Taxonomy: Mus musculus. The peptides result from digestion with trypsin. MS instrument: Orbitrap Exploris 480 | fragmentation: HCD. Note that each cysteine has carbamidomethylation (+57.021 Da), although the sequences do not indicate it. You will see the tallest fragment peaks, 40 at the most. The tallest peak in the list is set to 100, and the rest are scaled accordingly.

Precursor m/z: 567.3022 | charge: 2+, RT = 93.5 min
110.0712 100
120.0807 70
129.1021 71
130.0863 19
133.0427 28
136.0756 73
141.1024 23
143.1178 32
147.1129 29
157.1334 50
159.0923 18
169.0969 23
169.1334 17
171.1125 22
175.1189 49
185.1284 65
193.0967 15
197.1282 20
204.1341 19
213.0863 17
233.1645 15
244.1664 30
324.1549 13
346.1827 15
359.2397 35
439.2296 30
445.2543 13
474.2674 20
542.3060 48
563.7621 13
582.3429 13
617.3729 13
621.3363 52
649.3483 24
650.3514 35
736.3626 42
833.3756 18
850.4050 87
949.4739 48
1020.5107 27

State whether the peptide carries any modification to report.
The answer is no.

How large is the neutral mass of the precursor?
M = (m/z − 1.00728) × 2 = 1132.590 Da.

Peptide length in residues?
It has 10 residues.

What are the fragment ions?
- 175.1189: y1 +R
- 359.2397: y3 +LA
- 474.2674: y4 +D
- 621.3363: y5 +F
- 736.3626: y6 +D
- 850.4050: y7 +N
- 949.4739: y8 +V
- 1020.5107: y9 +A
- 185.1284: b2 +LA
- 833.3756: y7-17
- 157.1334: a2
- 143.1178: internal AV-28
- 171.1125: internal AV
- 120.0807: Imm-F

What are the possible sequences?
LAVNDFDLAR
Est. probability: 0.99

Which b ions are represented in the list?
b2.

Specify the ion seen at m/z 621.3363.
The ion y5 gives the peak at m/z 621.3363; it corresponds to the last 5 residues (FDLAR), charge 1+.

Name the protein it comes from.
Peptidyl-prolyl cis-trans isomerase FKBP4 (Fkbp4, P30416), residues 364 to 373.